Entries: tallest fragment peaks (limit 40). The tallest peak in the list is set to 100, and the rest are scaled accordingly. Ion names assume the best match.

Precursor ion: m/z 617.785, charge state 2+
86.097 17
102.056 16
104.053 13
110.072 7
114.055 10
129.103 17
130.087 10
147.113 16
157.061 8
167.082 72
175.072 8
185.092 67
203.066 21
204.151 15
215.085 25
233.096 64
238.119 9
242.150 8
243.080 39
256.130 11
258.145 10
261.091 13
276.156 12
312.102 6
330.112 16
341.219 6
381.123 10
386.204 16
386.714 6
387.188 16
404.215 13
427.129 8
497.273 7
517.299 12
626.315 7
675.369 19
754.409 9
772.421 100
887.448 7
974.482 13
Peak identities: 147.113 y1, 276.156 y2, 404.215 y3, 517.299 y4, 675.369 y6, 772.421 y7, 386.714 y7^2, 887.448 y8, 974.482 y9, 261.091 b2, 129.103 y1-H2O, 130.087 y1-NH3, 258.145 y2-H2O, 386.204 y3-H2O, 387.188 y3-NH3, 754.409 y7-H2O, 243.080 b2-H2O, 330.112 b3-H2O, 102.056 a1, 233.096 a2, 175.072 SD-CO internal, 203.066 SD internal, 238.119 PGT-H2O internal, 242.150 IQ internal, 256.130 PGT internal, 497.273 PGTIQ internal, 626.315 PGTIQE internal, 86.097 immonium L/I, 104.053 immonium M
Proposed peptides:
  EMSDPGTIQEK (confidence 99%)
Molecular formula: C50H83N13O21S; Calculated mass: 1233.5547 Da; Backbone bonds with an ion: 8 of 10; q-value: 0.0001; Neutral mass: 1233.555 Da; Order not fixed by the main ion series: E1-M2, G6-T7

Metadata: Enzyme: trypsin. Recorded on Q Exactive.